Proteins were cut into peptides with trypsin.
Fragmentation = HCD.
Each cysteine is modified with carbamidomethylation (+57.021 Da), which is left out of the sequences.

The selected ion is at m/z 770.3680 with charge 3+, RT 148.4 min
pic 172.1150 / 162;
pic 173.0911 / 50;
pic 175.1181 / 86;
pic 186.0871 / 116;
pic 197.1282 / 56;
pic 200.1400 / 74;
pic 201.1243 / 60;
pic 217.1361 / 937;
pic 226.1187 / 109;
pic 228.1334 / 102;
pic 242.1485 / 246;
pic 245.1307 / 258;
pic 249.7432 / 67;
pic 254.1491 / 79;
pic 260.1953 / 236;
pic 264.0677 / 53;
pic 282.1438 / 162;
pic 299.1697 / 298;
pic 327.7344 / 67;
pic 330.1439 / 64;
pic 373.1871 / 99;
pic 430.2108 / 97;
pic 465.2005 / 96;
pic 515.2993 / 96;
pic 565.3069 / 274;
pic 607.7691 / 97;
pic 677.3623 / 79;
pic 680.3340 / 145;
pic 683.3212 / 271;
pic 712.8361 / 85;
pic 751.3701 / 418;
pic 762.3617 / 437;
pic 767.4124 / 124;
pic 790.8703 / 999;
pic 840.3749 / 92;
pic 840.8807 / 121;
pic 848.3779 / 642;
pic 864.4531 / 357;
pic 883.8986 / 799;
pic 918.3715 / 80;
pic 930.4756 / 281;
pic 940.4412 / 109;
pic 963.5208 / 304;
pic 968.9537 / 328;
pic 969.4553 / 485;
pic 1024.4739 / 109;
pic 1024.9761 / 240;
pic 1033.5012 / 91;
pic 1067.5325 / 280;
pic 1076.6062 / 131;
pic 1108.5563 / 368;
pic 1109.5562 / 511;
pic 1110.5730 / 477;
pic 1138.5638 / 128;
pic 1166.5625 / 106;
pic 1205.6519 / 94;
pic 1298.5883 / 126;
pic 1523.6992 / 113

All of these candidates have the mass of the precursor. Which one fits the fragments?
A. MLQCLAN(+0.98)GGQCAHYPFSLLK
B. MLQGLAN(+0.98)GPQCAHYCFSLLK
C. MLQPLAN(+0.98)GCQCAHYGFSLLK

B, namely MLQGLAN(+0.98)GPQCAHYCFSLLK. Totals of matched b and y ions: 4 for A, 16 for B and 4 for C.

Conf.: very high, 99%
What each peak is:
- int(QG), 186.0871
- int(SL), 201.1243
- a2, 217.1361
- int(PQ), 226.1187
- int(LQ), 242.1485
- b2, 245.1307
- y2, 260.1953
- int(LQG), 299.1697
- b3, 373.1871
- b4, 430.2108
- y12^2+, 762.3617
- y6, 767.4124
- y13^2+, 790.8703
- y14^2+, 848.3779
- y15^2+, 883.8986
- y7, 930.4756
- y16^2+, 940.4412
- y17^2+, 968.9537
- y17^2+ iso1, 969.4553
- y18-NH3^2+, 1024.4739
- y18-NH3^2+ iso1, 1024.9761
- y8, 1067.5325
- y9, 1138.5638
- y10, 1298.5883
- y12, 1523.6992